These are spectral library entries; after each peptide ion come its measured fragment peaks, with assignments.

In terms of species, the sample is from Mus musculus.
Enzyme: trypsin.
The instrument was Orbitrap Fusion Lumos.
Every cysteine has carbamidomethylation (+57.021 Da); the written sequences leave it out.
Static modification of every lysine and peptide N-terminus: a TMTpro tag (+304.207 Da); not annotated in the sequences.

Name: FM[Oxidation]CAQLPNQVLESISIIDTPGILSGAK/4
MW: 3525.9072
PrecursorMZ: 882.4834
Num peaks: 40
120.080 5 imm. F
155.081 12 internal PG
173.128 6 internal SI-CO
201.123 8 internal SI
212.102 13 internal PN
229.129 8
230.170 11
240.170 6
268.165 12 internal PGI
305.214 8 tag ion
330.165 5 internal LES
340.162 37 internal PNQ
422.202 5
439.229 18 internal PNQV
451.319 46 y1
452.282 10 b1
522.356 17 y2
552.313 6 internal PNQVL
579.378 41 y3
599.317 18 b2
616.344 11
666.410 54 y4
668.339 19
681.355 7 internal PNQVLE
739.375 14
759.347 19 b3
766.386 5 b4-CH4SO
779.493 29 y5
830.385 23 b4
894.445 19 b5-CH4SO
930.448 5 a5
949.598 5 y7
958.442 59 b5
1007.528 20 b6-CH4SO
1043.532 8 a6
1046.651 26 y8
1071.526 100 b6
1410.680 21 b9
1509.747 23 b10
4185.587 7
Probability correct: 99%

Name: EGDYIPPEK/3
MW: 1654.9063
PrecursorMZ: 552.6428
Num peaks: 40
110.071 13
120.080 4
136.075 16 imm. Y
175.119 5
183.149 6 internal IP-CO
199.107 7 internal PE-CO
211.144 21 internal IP
227.102 5 internal PE
230.170 17
232.176 4
239.139 8
283.144 5
305.214 21 tag ion
323.225 8
342.166 5
348.203 21
376.197 37
388.288 15
434.256 10 b1
451.319 62 y1
548.372 16
562.351 5 y2-H2O
565.362 19
580.362 27 y2
606.304 99 b3
619.347 5
677.414 100 y3
728.424 6
729.428 11
741.372 24 a4
769.367 65 b4
774.467 77 y4
854.456 11 a5
882.450 14 b5
947.489 7
949.563 8
1345.716 12
1500.836 16
1500.992 6
1655.956 6
Probability correct: 99%